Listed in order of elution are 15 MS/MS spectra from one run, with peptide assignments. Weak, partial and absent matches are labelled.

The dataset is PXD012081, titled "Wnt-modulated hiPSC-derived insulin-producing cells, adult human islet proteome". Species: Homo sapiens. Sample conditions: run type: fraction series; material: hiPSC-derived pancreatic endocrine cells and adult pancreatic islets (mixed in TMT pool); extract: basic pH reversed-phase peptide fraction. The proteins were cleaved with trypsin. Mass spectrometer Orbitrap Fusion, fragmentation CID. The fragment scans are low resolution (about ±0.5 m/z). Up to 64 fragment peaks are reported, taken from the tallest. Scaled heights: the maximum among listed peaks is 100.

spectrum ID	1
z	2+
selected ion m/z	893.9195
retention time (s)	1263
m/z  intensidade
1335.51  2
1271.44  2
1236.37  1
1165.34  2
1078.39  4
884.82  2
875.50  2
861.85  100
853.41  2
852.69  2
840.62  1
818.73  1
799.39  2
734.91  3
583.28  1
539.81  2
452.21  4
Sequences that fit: {"[Acetyl]-M[Oxidation]ETMASPGK[TMT6plex]DNYR": "probable"}
Precursor mass error: +0.9 ppm; Matched intensity: 13%; Taxon: Homo sapiens; Measured neutral mass: 1785.824 Da; Order not fixed by the main ion series: M1-E2, T3-S6, P7-D10, N11-R13
Annotated peaks: 452.21 y3; 539.81 y7^2; 734.91 y11^2; 884.82 parent-H2O^2; 1078.39 y7; 1335.51 b10

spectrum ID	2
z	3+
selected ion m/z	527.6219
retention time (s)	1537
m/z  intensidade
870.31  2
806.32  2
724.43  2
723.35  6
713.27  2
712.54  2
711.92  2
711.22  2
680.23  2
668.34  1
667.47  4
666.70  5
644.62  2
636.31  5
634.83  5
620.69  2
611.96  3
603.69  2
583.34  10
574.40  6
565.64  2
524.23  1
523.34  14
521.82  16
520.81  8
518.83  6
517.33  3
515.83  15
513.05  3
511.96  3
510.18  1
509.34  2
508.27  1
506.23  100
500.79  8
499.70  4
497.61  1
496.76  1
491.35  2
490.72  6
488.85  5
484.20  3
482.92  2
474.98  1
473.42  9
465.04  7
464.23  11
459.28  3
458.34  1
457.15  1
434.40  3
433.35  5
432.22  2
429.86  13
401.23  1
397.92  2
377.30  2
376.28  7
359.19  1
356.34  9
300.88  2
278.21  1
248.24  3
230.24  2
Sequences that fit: {"[TMT6plex]-ESHQM[Oxidation]SIFK[TMT6plex]": "secure"}
Precursor mass error: +0.3 ppm; Matched intensity: 55%; Taxon: Homo sapiens; Measured neutral mass: 1579.844 Da; Order not fixed by the main ion series: S2-H3
Annotated peaks: 356.34 b4^2; 376.28 y1; 377.30 y1 iso1; 429.86 b5^2; 464.23 b6-H2O^2; 473.42 b6^2; 499.70 y6^2; 506.23 y2-NH3; 521.82 parent-H2O^3; 523.34 y2; 524.23 y2 iso1; 583.34 b3; 611.96 y8^2

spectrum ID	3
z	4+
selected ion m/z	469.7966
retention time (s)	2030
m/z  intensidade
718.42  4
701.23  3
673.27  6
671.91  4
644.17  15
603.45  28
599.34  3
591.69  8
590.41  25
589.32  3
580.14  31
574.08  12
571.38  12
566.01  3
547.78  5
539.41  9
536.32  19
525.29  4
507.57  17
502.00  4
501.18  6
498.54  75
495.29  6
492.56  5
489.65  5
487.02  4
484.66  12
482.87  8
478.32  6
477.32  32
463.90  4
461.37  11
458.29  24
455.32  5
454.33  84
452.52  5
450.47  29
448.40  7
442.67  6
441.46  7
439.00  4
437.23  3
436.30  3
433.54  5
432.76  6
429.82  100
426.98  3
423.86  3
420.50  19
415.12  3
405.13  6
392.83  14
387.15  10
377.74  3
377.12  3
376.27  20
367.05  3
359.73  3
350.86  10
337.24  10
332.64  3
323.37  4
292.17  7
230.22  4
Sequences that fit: {"[TMT6plex]-K[TMT6plex]LGTHYQITK[TMT6plex]": "secure"}
Precursor mass error: +1.2 ppm; Matched intensity: 41%; Taxon: Homo sapiens; Measured neutral mass: 1875.157 Da; Order not fixed by the main ion series: K1-L2, G3-H5
Annotated peaks: 350.86 b2^2; 376.27 y1; 377.12 y1 iso1; 387.15 b6^3 or y8-H2O^3; 429.82 b4^2 or b7^3; 477.32 y2; 478.32 y2 iso1; 498.54 b5^2; 580.14 b6^2; 590.41 y3; 644.17 b7^2; 718.42 y4

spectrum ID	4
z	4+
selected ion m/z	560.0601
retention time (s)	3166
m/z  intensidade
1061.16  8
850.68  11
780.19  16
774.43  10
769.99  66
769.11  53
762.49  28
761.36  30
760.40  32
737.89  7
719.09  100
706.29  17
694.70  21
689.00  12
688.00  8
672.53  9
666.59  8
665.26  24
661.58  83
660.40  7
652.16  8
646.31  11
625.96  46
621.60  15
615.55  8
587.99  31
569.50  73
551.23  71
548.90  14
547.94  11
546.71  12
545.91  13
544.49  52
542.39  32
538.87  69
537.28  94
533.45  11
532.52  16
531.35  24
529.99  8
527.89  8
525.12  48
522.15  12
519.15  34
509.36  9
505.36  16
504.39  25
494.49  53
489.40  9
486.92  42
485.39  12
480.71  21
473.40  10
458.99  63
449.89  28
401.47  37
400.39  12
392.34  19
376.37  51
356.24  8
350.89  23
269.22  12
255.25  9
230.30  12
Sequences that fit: {"[TMT6plex]-LGHYTDAIK[TMT6plex]DC[Carbamidomethyl]EK[TMT6plex]": "secure"}
Precursor mass error: -0.8 ppm; Matched intensity: 52%; Taxon: Homo sapiens; Measured neutral mass: 2236.211 Da; Order not fixed by the main ion series: L1-G2, C11-E12
Annotated peaks: 269.22 b3^2; 350.89 b4^2; 376.37 y1; 400.39 b2; 401.47 b5^2; 449.89 b6-H2O^2; 458.99 b6^2; 485.39 b7-H2O^2; 486.92 b9^3; 494.49 b7^2; 509.36 a3; 525.12 b10^3; 537.28 b3; 551.23 b8^2; 569.50 y5^2; 621.60 b12^3; 625.96 y6^2; 661.58 y7^2; 665.26 y3; 719.09 y8^2; 780.19 y4

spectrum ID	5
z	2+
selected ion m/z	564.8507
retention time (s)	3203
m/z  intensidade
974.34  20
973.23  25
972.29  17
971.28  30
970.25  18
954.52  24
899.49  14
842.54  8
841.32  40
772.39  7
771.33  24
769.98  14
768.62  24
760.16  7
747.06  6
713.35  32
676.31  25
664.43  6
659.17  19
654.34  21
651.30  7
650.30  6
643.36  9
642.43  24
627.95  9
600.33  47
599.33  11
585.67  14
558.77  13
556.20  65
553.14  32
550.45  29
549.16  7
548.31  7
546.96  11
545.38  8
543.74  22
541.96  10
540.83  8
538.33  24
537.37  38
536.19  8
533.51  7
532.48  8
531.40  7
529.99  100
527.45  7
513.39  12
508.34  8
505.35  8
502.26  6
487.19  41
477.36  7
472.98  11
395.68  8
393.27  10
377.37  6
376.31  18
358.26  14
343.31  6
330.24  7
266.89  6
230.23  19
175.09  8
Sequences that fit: {"[TMT6plex]-QELLQLR": "secure"}
Precursor mass error: +0.3 ppm; Matched intensity: 31%; Measured neutral mass: 1127.687 Da; Order not fixed by the main ion series: none
Annotated peaks: 175.09 y1; 330.24 a1; 358.26 b1; 487.19 b2; 556.20 parent-H2O^2; 600.33 b3; 642.43 y5; 643.36 y5 iso1; 713.35 b4; 771.33 y6; 772.39 y6 iso1; 841.32 b5; 954.52 b6

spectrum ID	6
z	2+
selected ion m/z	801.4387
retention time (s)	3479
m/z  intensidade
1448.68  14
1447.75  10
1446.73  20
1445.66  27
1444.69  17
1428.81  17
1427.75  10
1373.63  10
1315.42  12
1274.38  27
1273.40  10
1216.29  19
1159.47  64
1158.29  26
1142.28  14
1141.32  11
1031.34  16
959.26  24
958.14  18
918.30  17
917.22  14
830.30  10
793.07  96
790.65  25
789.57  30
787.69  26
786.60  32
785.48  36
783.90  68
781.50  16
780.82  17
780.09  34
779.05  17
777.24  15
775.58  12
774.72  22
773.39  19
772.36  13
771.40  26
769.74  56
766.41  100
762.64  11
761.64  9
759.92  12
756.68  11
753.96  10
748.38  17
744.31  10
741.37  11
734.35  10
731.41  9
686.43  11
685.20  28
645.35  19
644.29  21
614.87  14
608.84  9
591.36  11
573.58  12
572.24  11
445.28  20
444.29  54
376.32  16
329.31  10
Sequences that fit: {"[TMT6plex]-VDQLSGEQEVLR": "secure"}
Precursor mass error: +0.3 ppm; Matched intensity: 15%; Taxon: Homo sapiens; Measured neutral mass: 1600.863 Da; Order not fixed by the main ion series: Q8-L11
Annotated peaks: 329.31 b1; 444.29 b2; 445.28 b2 iso1; 572.24 b3; 644.29 y5; 685.20 b4; 744.31 a5; 773.39 y6; 830.30 y7; 917.22 y8; 1273.40 y11; 1427.75 b11

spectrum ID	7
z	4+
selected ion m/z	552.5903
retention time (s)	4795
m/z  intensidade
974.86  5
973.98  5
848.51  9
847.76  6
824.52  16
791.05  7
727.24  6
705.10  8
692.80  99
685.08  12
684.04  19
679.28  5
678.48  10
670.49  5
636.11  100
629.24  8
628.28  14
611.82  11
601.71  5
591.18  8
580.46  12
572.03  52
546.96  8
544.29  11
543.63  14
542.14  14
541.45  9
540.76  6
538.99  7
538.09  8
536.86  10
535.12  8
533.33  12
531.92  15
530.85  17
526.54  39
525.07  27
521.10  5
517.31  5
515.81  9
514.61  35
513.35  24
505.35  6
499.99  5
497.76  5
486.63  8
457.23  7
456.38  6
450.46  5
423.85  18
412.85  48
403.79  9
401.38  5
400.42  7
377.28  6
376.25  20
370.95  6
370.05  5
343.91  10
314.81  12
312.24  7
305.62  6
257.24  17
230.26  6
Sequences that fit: {"[TMT6plex]-K[TMT6plex]VIIDDQLPVDHK[TMT6plex]": "secure"}
Precursor mass error: +1.2 ppm; Matched intensity: 52%; Taxon: Homo sapiens; Measured neutral mass: 2206.332 Da; Order not fixed by the main ion series: K1-V2, I4-D5, P9-V10
Annotated peaks: 257.24 y2^2; 314.81 y3^2; 343.91 b2^2; 376.25 y1; 377.28 y1 iso1; 400.42 b3^2; 412.85 y5^2; 513.35 y2; 514.61 b5^2; 533.33 y7^2; 572.03 b6^2; 591.18 y8^2; 628.28 y3; 636.11 b7^2; 692.80 b8^2; 705.10 y10^2; 824.52 y5

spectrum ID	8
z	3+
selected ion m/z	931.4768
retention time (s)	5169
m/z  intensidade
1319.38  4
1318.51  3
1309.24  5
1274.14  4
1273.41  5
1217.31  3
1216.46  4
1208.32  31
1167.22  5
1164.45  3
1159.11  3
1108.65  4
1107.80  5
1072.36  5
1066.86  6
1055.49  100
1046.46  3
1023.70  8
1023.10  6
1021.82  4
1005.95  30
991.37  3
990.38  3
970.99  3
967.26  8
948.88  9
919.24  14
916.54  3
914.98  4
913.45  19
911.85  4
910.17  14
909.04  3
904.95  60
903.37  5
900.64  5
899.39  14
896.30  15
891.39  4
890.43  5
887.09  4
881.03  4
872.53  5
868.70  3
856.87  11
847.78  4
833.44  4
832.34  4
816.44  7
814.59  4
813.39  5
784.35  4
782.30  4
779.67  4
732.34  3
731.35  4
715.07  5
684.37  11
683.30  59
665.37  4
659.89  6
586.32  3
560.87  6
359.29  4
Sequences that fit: {"[TMT6plex]-K[TMT6plex]EMSADVVC[Carbamidomethyl]M[Oxidation]SLANVPPGEQR": "probable"}
Precursor mass error: +0.5 ppm; Matched intensity: 56%; Taxon: Homo sapiens; Measured neutral mass: 2791.409 Da; Order not fixed by the main ion series: K1-M10, P17-R21
Annotated peaks: 586.32 y5; 683.30 y6; 684.37 y6 iso1; 782.30 y7; 813.39 b10^2; 856.87 b11^2; 896.30 y8; 904.95 b12-NH3^2 or b12-H2O^2; 913.45 b12^2; 916.54 b4-H2O; 948.88 b13^2; 967.26 y9; 1005.95 b14^2; 1055.49 b15^2

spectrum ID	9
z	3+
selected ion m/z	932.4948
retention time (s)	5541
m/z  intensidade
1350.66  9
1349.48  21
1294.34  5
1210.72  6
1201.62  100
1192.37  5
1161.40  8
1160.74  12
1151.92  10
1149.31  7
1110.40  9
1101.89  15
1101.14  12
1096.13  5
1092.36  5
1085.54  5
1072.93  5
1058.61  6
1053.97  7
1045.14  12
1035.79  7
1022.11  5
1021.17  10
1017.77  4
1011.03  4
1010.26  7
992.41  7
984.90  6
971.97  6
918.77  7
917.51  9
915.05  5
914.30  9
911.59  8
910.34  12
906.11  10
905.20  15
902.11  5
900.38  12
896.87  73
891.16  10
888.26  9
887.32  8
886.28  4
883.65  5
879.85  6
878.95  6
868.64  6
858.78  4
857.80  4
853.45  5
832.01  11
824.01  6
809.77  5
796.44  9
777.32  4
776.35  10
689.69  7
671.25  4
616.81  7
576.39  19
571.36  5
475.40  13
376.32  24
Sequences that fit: {"[TMT6plex]-SSGASSESVQTVNQAEVESLTVK[TMT6plex]": "probable"}
Precursor mass error: +0.9 ppm; Matched intensity: 59%; Taxon: Homo sapiens; Measured neutral mass: 2794.463 Da; Order not fixed by the main ion series: S1-V9, T11-V12, N13-Q14, V17-E18
Annotated peaks: 376.32 y1; 475.40 y2; 576.39 y3; 671.25 y4-H2O; 776.35 y5; 777.32 y5 iso1; 796.44 b14^2; 824.01 y13^2; 832.01 b15^2; 888.26 y14^2 or y6-NH3; 896.87 b16^2; 905.20 y6 or b8-NH3; 1021.17 b9; 1022.11 b9 iso1; 1045.14 b19-H2O^2 or y17^2; 1053.97 b19^2; 1110.40 b20^2; 1149.31 b10; 1151.92 b21-H2O^2; 1160.74 b21^2; 1201.62 b22-H2O^2; 1349.48 b12; 1350.66 b12 iso1

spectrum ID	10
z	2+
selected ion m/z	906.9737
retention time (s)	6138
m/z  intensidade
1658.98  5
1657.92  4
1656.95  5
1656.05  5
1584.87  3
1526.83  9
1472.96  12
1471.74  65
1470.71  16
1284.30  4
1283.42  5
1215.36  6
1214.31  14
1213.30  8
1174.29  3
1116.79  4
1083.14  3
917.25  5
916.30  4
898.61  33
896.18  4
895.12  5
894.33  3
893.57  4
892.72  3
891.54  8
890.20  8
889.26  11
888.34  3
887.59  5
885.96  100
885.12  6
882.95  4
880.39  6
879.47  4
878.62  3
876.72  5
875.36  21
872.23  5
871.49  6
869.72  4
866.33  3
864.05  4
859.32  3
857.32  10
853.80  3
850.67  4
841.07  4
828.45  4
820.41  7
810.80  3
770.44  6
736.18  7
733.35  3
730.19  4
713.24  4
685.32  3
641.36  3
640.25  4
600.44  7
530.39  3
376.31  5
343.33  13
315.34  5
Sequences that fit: {"[TMT6plex]-LPC[Carbamidomethyl]PAEGEAELELR": "secure"}
Precursor mass error: +2.1 ppm; Matched intensity: 10%; Taxon: Homo sapiens; Measured neutral mass: 1811.933 Da; Order not fixed by the main ion series: P2-C3, P4-E10, L11-R14
Annotated peaks: 315.34 a1; 343.33 b1; 530.39 y4; 600.44 b3; 879.47 b6-H2O; 1213.30 y11; 1470.71 y13

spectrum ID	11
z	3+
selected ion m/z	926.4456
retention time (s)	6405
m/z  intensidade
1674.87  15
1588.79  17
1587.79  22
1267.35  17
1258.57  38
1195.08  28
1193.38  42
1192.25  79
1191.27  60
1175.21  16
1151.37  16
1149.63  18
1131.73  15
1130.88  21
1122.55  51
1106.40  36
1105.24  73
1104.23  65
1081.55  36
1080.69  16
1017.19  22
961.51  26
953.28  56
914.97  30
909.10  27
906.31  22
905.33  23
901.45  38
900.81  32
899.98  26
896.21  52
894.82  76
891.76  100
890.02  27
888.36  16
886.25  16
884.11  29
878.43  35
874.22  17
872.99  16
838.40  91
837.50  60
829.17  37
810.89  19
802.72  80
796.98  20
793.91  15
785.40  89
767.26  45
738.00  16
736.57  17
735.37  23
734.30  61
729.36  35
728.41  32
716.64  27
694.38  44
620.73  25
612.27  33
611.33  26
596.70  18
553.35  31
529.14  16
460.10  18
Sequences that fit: {"[TMT6plex]-DM[Oxidation]NQPSSSFFSISPTSNSSATIAR": "uncertain"}
Measured neutral mass: 2776.315 Da
Annotated peaks: 460.10 y4; 596.70 y12^2; 734.30 b4; 735.37 b4 iso1; 793.91 b12^2; 837.50 b13^2; 888.36 y9-H2O; 1080.69 b18^2; 1104.23 y11; 1191.27 y12

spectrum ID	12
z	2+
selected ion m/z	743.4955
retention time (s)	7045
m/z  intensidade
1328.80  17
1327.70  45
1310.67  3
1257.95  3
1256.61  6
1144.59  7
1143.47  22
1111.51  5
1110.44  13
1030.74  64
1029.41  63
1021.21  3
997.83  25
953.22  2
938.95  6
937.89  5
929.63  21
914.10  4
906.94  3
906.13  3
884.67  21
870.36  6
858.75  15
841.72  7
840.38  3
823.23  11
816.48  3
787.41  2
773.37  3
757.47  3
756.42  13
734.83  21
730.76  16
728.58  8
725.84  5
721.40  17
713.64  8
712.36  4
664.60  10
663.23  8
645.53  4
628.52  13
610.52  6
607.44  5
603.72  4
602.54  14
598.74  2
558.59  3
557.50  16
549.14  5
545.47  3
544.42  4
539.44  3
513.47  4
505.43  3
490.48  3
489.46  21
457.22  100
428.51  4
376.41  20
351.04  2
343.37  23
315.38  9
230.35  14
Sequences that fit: {"[TMT6plex]-LITAQQILK[TMT6plex]": "secure"}
Precursor mass error: +4.6 ppm; Matched intensity: 44%; Taxon: Homo sapiens; Measured neutral mass: 1484.976 Da; Order not fixed by the main ion series: none
Annotated peaks: 315.38 a1; 343.37 b1; 376.41 y1; 428.51 a2; 489.46 y2; 490.48 y2 iso1; 539.44 b3-H2O; 557.50 b3; 558.59 b3 iso1; 602.54 y3; 603.72 y3 iso1; 610.52 b4-H2O; 628.52 b4; 713.64 y4-NH3; 728.58 a5; 730.76 y4; 734.83 parent-H2O^2; 841.72 y5-NH3; 858.75 y5; 884.67 b6; 929.63 y6; 997.83 b7; 1030.74 y7

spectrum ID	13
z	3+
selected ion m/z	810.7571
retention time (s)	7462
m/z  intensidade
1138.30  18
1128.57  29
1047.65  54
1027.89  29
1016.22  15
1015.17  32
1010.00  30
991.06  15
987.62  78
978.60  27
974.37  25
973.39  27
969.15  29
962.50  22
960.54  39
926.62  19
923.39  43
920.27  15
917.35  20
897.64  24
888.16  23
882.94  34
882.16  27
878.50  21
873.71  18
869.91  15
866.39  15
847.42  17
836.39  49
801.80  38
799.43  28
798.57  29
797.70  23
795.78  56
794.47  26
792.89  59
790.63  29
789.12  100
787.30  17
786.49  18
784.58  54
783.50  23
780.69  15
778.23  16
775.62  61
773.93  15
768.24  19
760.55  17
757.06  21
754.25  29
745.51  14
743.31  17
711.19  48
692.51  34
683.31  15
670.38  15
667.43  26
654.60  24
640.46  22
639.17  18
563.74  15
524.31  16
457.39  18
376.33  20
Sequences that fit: {"[TMT6plex]-M[Oxidation]LAQSALSPYLSSPVSSYQR": "probable"}
Precursor mass error: +1.3 ppm; Matched intensity: 28%; Taxon: Homo sapiens; Measured neutral mass: 2429.249 Da; Order not fixed by the main ion series: M1-A6, P9-Y10, P14-Q19
Annotated peaks: 654.60 b10^2; 692.51 y12^2; 711.19 b11^2; 745.51 b12-H2O^2; 789.12 b13-H2O^2; 792.89 y14^2; 836.39 y7; 847.42 b6; 923.39 y8; 960.54 b7; 1047.65 b8; 1128.57 b19^2

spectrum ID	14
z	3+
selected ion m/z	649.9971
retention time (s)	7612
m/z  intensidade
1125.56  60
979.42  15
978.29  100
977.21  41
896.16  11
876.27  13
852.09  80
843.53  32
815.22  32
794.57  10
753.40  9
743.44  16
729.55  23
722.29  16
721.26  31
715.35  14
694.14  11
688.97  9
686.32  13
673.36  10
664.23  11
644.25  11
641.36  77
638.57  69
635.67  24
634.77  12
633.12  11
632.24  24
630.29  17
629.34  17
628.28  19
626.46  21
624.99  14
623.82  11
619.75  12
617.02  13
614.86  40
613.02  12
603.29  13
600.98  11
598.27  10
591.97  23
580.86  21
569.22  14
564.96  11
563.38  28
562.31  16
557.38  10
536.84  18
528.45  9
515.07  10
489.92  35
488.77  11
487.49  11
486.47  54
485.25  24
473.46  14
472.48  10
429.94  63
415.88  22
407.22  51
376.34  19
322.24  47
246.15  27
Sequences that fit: {"[TMT6plex]-ETFNHLTSWLEDAR": "secure"}
Precursor mass error: +0.3 ppm; Matched intensity: 23%; Taxon: Homo sapiens; Measured neutral mass: 1946.969 Da; Order not fixed by the main ion series: E1-N4, H5-L6, S8-W9, A13-R14
Annotated peaks: 246.15 y2; 486.47 b6^2; 489.92 y4; 536.84 b7^2 or y9-H2O^2; 603.29 y5; 673.36 b9^2; 721.26 b4; 722.29 b4 iso1; 794.57 b11^2; 852.09 b12^2; 876.27 y7; 977.21 y8

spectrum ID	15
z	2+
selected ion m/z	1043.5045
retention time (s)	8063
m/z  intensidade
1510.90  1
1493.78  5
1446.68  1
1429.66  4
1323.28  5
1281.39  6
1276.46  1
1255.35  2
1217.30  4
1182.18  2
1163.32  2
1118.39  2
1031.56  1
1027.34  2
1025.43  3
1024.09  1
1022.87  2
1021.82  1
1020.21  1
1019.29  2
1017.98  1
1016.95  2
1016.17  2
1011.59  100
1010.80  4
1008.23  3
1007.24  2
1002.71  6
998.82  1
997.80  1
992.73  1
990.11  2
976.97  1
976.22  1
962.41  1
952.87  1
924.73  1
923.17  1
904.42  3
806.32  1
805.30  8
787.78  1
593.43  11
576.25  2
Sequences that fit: {"[TMT6plex]-C[Carbamidomethyl]GESM[Oxidation]LC[Carbamidomethyl]VVPDISAFR": "probable"}
Precursor mass error: +2.3 ppm; Matched intensity: 14%; Taxon: Homo sapiens; Measured neutral mass: 2084.994 Da; Order not fixed by the main ion series: C1-V8, P10-D11, I12-R16
Annotated peaks: 593.43 y5; 805.30 y7; 806.32 y7 iso1; 904.42 y8; 1281.39 b9